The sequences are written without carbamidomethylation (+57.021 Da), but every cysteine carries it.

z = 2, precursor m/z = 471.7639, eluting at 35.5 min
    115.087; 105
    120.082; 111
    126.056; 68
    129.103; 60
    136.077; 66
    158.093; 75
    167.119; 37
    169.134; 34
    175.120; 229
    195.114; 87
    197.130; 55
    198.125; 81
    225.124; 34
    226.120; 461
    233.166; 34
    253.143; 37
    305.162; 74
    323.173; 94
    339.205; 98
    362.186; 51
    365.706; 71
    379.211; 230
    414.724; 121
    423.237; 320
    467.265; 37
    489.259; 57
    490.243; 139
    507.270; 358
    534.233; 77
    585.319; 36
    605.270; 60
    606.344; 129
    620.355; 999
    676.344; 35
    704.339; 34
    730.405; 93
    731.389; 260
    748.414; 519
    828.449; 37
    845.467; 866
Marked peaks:
175.120,y1 +R
379.211,y3 +GF
507.270,y4 +Q
620.355,y5 +L
748.414,y6 +Q
845.467,y7 +P
423.237,y7++
195.114,b2 +PP
323.173,b3 +Q
158.093,y1-NH3
362.186,y3-NH3
489.259,y4-H2O
490.243,y4-NH3
731.389,y6-NH3
414.724,y7-NH3++
305.162,b3-H2O
167.119,a2
198.125,int(PQ-CO)
226.120,int(PQ)
339.205,int(PQL)
467.265,int(PQLQ)
120.082,immonium F
Best match: PPQLQGFR (very strong)
Modifications: none
Formula: C43H67N13O11
Calculated mass: 941.5083 Da
Precursor error: +5.2 ppm
Intensity explained: 83%
Protein match: Signal transducer and activator of transcription 2 (STAT2, P52630)
Taxon: Homo sapiens
Order not shown by the fragments: G6-F7

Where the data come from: Sample organism: Homo sapiens. Ion dissociation was performed by HCD.